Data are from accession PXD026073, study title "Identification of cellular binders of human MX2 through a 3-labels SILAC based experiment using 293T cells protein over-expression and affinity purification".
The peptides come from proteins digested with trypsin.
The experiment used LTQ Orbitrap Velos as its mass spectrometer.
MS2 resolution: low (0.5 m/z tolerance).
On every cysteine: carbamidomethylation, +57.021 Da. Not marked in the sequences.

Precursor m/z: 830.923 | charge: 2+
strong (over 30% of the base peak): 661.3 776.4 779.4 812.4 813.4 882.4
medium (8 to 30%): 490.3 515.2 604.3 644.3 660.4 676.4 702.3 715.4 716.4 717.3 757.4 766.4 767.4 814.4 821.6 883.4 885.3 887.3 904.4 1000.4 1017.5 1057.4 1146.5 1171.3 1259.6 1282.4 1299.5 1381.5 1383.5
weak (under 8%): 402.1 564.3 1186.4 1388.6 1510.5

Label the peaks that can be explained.
y4 (490.3), b5 (604.3), b6 (767.4), y6 (779.4), b7 (882.4), b7 iso1 (883.4), y8 (1057.4), b9 (1171.3), y9 (1186.4), y10 (1299.5), b11 (1383.5)

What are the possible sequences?
AQR[+6.0201]IEYDCELVPR[+6.0201] (probable)

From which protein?
Protein RCC2 (RCC2, Q9P258), residues 298 to 310.

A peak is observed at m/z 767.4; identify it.
At m/z 767.4 the ion is b6, which denotes the first 6 residues (AQRIEY), charge 1+.

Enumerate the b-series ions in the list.
b5, b6, b7, b9 and b11.

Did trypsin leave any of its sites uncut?
None present.